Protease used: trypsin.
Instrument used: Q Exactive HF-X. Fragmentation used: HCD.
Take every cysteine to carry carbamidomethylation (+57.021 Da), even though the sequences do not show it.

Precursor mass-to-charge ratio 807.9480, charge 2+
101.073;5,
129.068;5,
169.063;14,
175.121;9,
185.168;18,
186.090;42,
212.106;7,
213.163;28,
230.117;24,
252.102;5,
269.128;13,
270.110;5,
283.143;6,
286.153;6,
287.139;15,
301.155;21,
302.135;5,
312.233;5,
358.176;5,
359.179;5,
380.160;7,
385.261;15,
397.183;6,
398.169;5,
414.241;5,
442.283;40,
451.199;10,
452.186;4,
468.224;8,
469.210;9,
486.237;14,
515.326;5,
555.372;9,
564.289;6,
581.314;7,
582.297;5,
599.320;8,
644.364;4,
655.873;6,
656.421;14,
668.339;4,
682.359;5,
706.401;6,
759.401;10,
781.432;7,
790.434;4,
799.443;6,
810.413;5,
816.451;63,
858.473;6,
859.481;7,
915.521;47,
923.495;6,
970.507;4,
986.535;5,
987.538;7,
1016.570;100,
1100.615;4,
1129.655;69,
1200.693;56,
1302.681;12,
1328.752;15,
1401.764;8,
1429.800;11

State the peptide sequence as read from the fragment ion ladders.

Neutral mass 1613.881 Da (precursor m/z 807.9480, 2+).

y series, C-terminal residue first, counted from water plus a proton (19.018):
y1 175.121: +156.103 = R
y3 385.261: +210.140 = a gap, perhaps L/I + P
y4 442.283: +57.022 = G
y5 555.372: +113.089 = L/I
y6 656.421: +101.049 = T
y7 816.451: +160.030 = C(+57.02)
y8 915.521: +99.070 = V
y9 1016.570: +101.049 = T
y10 1129.655: +113.085 = L/I
y11 1200.693: +71.038 = A
y12 1328.752: +128.059 = Q
y13 1429.800: +101.048 = T
MH+ minus the last y ion: 185.09 = a gap, perhaps A + N, or G + Q

The b series goes from the N-terminus, and its starting value is a proton (1.007):
b2 186.090: +185.083 = a gap, perhaps A + N, or G + Q
b3 287.139: +101.049 = T
b5 486.237: +199.098 = a gap, perhaps A + Q
b6 599.320: +113.083 = L/I
b8 799.443: +200.123 = a gap, perhaps L/I + S, or T + V

That gives [185.083]TQALTVCTLG[210.140]R; these steps do not settle the rest. Each L may be isoleucine.

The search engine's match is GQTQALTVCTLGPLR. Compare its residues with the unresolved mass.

- GQ: calculated 185.080, observed 185.083
- PL: calculated 210.137, observed 210.140
Peptide mass: 1613.856 Da (calculated).

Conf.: secure
Peak annotations: imm. Q at 101.073 | b2-NH3 at 169.063 | y1 at 175.121 | b2 at 186.090 | int. QT-H2O at 212.106 | int. QT at 230.117 | b3-H2O at 269.128 | b3-NH3 at 270.110 | int. TQA-H2O at 283.143 | b3 at 287.139 | int. TQA at 301.155 | int. QTQ at 358.176 | y3 at 385.261 | b4-NH3 at 398.169 | int. TQAL at 414.241 | y4 at 442.283 | b5-H2O at 468.224 | b5-NH3 at 469.210 | b5 at 486.237 | y5 at 555.372 | b6-H2O at 581.314 | b6-NH3 at 582.297 | b6 at 599.320 | y12-H2O^2 at 655.873 | y6 at 656.421 | b7-H2O at 682.359 | y13-H2O^2 at 706.401 | b8-H2O at 781.432 | b8 at 799.443 | y7 at 816.451 | y8 at 915.521 | y9 at 1016.570 | y10 at 1129.655 | y11 at 1200.693 | y12 at 1328.752 | y13 at 1429.800